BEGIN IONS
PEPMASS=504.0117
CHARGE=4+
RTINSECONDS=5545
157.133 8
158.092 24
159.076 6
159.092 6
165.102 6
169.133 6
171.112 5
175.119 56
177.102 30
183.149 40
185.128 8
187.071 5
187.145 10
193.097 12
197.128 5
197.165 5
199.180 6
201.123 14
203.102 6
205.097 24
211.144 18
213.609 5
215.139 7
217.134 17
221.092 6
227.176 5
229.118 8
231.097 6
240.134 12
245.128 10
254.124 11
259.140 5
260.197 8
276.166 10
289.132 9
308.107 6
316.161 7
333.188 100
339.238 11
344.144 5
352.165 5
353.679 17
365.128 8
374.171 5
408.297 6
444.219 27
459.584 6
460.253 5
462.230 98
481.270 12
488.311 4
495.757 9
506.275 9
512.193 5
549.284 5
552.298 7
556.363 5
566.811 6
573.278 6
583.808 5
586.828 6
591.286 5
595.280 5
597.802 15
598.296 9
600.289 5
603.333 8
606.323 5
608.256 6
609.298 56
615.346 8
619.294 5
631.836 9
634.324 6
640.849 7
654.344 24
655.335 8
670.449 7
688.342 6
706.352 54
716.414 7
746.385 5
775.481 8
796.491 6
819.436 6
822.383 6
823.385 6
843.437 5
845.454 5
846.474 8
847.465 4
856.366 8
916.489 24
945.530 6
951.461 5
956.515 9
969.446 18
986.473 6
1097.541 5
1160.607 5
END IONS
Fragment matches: 158.09 y1-NH3 | 159.08 int GT | 175.12 y1 | 177.10 a2 | 183.15 int PL-CO | 187.07 int EG | 187.15 int TL-CO | 197.13 int TL-H2O | 205.10 b2 | 211.14 int PL | 215.14 int TL | 217.13 int PF-CO | 245.13 int PF | 259.14 y2-NH3 | 276.17 y2 | 289.13 int C[Carbamidomethyl]K | 308.11 int FC[Carbamidomethyl] | 316.16 y3-NH3 | 333.19 y3 | 339.24 int LKP | 352.17 b3 | 353.68 y6²⁺ | 365.13 int GFC[Carbamidomethyl] | 374.17 int PFE | 444.22 y4-H2O | 462.23 y4 | 512.19 b4 | 591.29 y5-H2O | 597.80 b10²⁺ | 609.30 y5 | 654.34 b11²⁺ | 688.34 y6-H2O | 706.35 y6 | 819.44 y7 | 856.37 b7 | 916.49 y8 | 969.45 b8 | 1097.54 b9
Sequence: FGFC[Carbamidomethyl]KDTLKPLPFEGTR (prob. 0.99)
Theoretical neutral mass: 2012.0190 Da; Cleavages seen: 13 of 16; Measured neutral mass: 2012.018 Da; Stretches of unproven order: F1-G2, K5-T7

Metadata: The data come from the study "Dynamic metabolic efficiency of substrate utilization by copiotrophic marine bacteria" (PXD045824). Species listed for the study: Alteromonas macleodii and Ruegeria pomeroyi DSS-3. Conditions of this sample: strain: DSS-3; material: cells; medium: glucose + acetate. Cleavage enzyme: trypsin. The instrument in this experiment was Orbitrap Fusion.